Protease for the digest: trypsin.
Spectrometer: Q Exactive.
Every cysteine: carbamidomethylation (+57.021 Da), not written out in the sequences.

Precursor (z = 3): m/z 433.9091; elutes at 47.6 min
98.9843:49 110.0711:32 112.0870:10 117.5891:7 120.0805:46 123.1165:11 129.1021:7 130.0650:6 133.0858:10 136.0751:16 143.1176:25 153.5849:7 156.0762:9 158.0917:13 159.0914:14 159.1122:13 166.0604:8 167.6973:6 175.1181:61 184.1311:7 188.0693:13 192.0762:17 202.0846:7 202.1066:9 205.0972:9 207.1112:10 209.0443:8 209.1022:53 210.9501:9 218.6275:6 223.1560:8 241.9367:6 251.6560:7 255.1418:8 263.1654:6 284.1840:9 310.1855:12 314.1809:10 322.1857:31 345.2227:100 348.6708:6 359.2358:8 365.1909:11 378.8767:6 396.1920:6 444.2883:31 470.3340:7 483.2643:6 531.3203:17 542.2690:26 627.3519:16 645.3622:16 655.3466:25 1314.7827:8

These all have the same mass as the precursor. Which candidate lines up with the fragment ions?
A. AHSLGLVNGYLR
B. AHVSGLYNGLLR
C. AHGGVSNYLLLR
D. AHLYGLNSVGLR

Option D, AHLYGLNSVGLR.

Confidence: 99%
Fragment ions: 110.0711 -> Imm-H; 112.0870 -> Imm-R-NH3; 136.0751 -> Imm-Y; 158.0917 -> y1-NH3; 175.1181 -> y1; 209.1022 -> b2; 314.1809 -> y6-H2O++; 322.1857 -> b3; 345.2227 -> y3; 444.2883 -> y4; 531.3203 -> y5; 542.2690 -> b5; 627.3519 -> y6-H2O; 645.3622 -> y6; 655.3466 -> b6